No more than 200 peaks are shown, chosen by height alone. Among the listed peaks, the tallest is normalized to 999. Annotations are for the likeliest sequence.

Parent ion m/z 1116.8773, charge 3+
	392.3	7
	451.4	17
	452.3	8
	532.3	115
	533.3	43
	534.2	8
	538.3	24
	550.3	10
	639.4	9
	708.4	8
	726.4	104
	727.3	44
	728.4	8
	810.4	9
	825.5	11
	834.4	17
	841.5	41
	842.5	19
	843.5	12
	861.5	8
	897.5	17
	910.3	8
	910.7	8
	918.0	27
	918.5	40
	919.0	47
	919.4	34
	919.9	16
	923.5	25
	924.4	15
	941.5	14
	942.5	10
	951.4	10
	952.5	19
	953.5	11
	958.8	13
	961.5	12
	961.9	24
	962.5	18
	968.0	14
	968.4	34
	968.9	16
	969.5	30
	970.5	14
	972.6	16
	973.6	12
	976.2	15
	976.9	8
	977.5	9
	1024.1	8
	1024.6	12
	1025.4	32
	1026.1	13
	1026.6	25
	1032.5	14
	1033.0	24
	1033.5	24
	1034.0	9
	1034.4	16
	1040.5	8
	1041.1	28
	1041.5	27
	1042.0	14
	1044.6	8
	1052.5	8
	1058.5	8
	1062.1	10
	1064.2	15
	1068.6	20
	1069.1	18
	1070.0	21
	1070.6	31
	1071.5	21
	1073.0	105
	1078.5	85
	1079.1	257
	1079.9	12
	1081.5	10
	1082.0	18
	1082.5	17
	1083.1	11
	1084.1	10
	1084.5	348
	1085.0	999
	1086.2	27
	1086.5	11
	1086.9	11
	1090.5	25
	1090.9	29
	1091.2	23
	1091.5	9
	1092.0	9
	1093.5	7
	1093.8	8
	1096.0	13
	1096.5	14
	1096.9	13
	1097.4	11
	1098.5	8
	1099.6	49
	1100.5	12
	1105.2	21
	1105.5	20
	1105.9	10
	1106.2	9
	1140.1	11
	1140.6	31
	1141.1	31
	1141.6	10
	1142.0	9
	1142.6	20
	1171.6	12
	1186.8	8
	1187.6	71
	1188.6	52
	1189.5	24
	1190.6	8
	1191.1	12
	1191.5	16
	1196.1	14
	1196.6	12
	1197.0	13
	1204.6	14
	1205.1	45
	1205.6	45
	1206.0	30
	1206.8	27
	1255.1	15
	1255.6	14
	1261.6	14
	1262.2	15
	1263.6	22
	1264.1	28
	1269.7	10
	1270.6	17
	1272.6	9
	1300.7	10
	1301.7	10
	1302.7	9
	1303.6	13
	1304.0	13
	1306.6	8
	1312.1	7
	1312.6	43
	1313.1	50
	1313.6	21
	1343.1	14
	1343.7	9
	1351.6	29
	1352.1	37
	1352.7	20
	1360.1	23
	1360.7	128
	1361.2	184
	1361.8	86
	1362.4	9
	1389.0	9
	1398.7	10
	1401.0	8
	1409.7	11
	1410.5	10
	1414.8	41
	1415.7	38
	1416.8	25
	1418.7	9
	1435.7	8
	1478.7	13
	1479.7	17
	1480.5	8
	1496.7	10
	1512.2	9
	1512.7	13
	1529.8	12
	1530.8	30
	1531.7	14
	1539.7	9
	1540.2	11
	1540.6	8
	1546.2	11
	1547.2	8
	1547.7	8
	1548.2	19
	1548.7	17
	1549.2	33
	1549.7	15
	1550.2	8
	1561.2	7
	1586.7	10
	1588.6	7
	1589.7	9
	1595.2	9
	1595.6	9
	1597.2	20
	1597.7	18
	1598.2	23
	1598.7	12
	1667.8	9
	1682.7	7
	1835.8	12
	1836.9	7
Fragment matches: [(538.3, "y_2"), (726.4, "y_4"), (841.5, "y_5"), (1187.6, "y_8"), (1414.8, "y_10"), (918.0, "y_14^2+"), (1360.7, "y_23^2+"), (1070.6, "b_7"), (1099.6, "y_7-NH3"), (532.3, "b_3-H3PO4"), (923.5, "b_6-H2O"), (919.0, "b_16-H3PO4^2+"), (1205.6, "b_21-H3PO4^2+"), (1263.6, "b_22-H3PO4^2+"), (1084.5, "parent-H3PO4^3+"), (533.3, "b_3-H3PO4 iso1"), (842.5, "y_5 iso1"), (924.4, "b_6-H2O iso1"), (1071.5, "b_7 iso1"), (1100.5, "y_7-NH3 iso1"), (1188.6, "y_8 iso1"), (1415.7, "y_10 iso1")]
Proposed peptide: (+304.21)-SAS(+79.97)PTIEAQGTSPAHDNIAFQDSTSK(+304.21)
Match confidence: 0.75
Close rivals: (+304.21)-S(+79.97)ASPTIEAQGTSPAHDNIAFQDSTSK(+304.21) [0.20]
Source protein: Inositol 1,4,5-triphosphate receptor associated 2 (IRAG2, Q12912)
Protein positions: 129-154
Organism: Homo sapiens
Precursor neutral mass: 3347.610 Da

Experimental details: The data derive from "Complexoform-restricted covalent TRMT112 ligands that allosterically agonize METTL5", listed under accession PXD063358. Species: Homo sapiens. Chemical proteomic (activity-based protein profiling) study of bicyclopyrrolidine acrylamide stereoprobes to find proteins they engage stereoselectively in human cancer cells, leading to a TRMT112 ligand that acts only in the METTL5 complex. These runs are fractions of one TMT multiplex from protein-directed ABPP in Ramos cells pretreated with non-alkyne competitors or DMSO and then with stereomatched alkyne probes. Sample details: strain: Ramos; material: cells; extract: streptavidin enrichment of probe-labelled proteins (protein-directed ABPP); method: TMT multiplex, MS3, Orbitrap; multiplexed conditions: DMSO or competitors FWG-1A, FWG-1B, FWG-2A, FWG-2B (50 µM, 3 h) followed by alkyne probes FWG-3A, FWG-3B, FWG-4A, FWG-4B (10 µM, 1 h); fraction: 04. The protease here was trypsin. Which fragmentation method? CID. The fragment scans are low resolution (about ±0.5 m/z).